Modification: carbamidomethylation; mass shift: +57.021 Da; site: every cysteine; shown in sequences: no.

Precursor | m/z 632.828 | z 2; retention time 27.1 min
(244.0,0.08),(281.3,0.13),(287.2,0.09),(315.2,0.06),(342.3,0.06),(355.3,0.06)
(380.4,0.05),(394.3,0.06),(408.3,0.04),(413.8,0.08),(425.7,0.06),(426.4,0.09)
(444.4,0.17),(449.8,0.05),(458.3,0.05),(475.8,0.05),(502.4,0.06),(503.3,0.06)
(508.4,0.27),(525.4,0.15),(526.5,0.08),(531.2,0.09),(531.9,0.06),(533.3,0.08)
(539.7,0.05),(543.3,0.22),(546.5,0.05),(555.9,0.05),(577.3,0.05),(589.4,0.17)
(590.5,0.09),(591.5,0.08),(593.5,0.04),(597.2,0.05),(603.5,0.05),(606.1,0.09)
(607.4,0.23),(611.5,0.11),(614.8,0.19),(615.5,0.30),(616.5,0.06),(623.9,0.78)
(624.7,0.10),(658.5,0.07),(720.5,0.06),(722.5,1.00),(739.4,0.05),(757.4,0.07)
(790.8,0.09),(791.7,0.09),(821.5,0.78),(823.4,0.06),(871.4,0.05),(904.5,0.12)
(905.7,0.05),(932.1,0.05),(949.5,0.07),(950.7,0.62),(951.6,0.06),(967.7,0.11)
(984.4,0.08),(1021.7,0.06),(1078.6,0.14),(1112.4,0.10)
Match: GEGAEVDVNLQK(+6), probability 99%
Formula: C46[13C]6H87N15O21; Intensity explained: 64%; Cleavages seen: 10 of 11; Source protein: AHNAK nucleoprotein (Ahnak, E9Q616); Stretches of unproven order: G1-E2
Ions assigned: 722.5 y6, 623.9 prec-H2O(2+), 821.5 y7, 950.7 y8, 508.4 y4, 607.4 y5, 543.3 b6, 589.4 y5-H2O, 444.4 b5, 1078.6 y10, 281.3 y2, 1112.4 b11, 590.5 y5-H2O M+1, 287.2 a4, 984.4 b10, 244.0 b3, 658.5 b7, 757.4 b8, 315.2 b4, 1021.7 y9, 394.3 y3, 951.6 y8 M+1, 475.8 y8(2+), 871.4 b9, 739.4 b8-H2O

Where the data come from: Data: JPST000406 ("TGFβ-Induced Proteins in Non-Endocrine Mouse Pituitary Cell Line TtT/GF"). Taxonomy: Mus musculus. Experimental condition: strain: TtT/GF; material: cultured cells; silac mix: vehicle (light) and TGFβ (heavy); fraction: fraction 2. enzyme=trypsin. The mass spectrometer was LTQ Orbitrap. The fragment scans are low resolution (about ±0.5 m/z).